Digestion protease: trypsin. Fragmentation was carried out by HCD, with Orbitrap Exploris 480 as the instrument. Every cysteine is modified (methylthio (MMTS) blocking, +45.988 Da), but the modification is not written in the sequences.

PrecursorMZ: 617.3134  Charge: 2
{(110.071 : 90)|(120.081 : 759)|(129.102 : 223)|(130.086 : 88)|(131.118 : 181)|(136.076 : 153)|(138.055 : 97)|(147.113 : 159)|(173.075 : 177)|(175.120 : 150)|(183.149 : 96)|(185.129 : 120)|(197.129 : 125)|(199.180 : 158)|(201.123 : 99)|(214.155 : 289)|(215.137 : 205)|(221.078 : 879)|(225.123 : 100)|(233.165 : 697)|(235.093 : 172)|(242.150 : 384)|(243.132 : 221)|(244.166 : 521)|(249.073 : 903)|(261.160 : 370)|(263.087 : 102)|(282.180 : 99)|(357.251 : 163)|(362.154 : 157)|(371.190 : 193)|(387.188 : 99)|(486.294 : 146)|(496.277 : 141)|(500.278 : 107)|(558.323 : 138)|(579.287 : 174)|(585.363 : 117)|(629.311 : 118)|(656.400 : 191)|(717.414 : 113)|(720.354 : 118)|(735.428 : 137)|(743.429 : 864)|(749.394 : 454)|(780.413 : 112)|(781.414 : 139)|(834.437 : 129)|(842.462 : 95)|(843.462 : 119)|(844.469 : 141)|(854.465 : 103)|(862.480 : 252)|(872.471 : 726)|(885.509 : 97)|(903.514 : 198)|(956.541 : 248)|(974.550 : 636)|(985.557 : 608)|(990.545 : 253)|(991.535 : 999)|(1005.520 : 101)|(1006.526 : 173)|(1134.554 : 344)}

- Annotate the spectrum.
  b2 249.073, a2 221.078, y7 743.429, y8 872.471, y9 985.557, y2 244.166, y10 1134.554, y1-18 129.102, y6 656.400, y3 357.251, y1 147.113, b3 362.154, y4 486.294, y5 585.363, y8-18 854.465, int(ESAV) 387.188, y1-17 130.086

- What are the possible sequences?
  {"VCLESAVELPK": 0.99}

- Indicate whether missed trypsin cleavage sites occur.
  None present.

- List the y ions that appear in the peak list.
  y1, y2, y3, y4, y5, y6, y7, y8, y9 and y10.